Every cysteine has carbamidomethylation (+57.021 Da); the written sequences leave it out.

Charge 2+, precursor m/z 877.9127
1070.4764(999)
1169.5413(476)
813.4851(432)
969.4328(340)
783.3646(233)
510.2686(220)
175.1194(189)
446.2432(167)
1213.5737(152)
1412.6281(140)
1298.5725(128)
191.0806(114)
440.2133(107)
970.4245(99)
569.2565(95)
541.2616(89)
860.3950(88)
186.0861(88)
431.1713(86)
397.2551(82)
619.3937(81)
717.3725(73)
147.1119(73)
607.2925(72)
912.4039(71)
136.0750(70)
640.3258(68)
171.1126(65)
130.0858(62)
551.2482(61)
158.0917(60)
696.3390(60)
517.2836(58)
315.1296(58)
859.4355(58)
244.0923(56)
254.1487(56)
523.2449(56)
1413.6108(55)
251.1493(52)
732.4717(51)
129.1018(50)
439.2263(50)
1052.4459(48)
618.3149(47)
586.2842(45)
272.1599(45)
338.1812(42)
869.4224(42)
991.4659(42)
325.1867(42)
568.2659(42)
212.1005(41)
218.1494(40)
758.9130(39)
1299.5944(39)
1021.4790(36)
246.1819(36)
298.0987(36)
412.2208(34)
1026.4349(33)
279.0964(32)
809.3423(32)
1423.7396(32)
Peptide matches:
* LGTANEVTGESADATYR	very high
Elemental formula: C72H115N21O30; Theoretical neutral mass: 1753.8119 Da; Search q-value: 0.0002; Neutral mass: 1753.811 Da
Ions assigned:
y1: 175.1194
y2: 338.1812
y3: 439.2263
y4: 510.2686
y6: 696.3390
y7: 783.3646
y8: 912.4039
y9: 969.4328
y10: 1070.4764
y11: 1169.5413
y12: 1298.5725
y13: 1412.6281
b2: 171.1126
b3: 272.1599
b6: 586.2842
y1-NH3: 158.0917
y5-H2O: 607.2925
b3-H2O: 254.1487
b4-H2O: 325.1867
b5-NH3: 440.2133
b6-H2O: 568.2659
b6-NH3: 569.2565
internal-AN: 186.0861
internal-NE: 244.0923
internal-ANE: 315.1296
immonium Y: 136.0750

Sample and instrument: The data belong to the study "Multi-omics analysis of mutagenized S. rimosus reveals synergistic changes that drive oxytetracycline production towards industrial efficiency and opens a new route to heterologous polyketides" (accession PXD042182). Taxon: Streptomyces rimosus subsp. rimosus. The peptides come from proteins digested with trypsin. The instrument was Q Exactive HF. These are deconvoluted peaks, so an ion of higher charge, the precursor included, can appear at its 1+ m/z.